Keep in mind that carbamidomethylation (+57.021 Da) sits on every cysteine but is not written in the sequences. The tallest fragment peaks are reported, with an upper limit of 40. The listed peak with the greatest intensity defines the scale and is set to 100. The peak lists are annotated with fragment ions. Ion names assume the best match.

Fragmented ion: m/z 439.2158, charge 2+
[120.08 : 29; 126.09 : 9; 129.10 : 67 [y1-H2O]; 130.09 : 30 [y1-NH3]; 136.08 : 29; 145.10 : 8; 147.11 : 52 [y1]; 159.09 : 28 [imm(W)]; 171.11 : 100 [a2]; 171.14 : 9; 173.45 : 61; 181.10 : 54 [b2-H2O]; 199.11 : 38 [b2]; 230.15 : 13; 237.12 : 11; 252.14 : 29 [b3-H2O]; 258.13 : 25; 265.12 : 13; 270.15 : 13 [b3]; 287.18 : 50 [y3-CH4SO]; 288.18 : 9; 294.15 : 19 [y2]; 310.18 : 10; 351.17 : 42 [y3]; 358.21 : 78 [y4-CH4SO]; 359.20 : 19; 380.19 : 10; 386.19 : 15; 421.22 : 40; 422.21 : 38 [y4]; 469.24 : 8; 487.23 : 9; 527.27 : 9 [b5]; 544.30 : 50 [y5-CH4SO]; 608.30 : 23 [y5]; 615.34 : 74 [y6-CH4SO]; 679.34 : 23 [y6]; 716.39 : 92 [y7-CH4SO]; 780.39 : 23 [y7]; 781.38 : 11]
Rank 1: PTAWAGM[+15.9949]K, probability 99%
Mods: oxidation on M7; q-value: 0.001; Species: Fusobacterium nucleatum; Neutral mass: 876.417 Da; Specificity: one end was not made by the enzyme

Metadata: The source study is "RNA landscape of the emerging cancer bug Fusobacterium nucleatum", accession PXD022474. The specimen is from Fusobacterium nucleatum subsp. nucleatum ATCC 23726. Experimental condition: strain: ATCC 23726. Protein digestion was performed with trypsin. MS/MS on Orbitrap Fusion, fragmentation by HCD.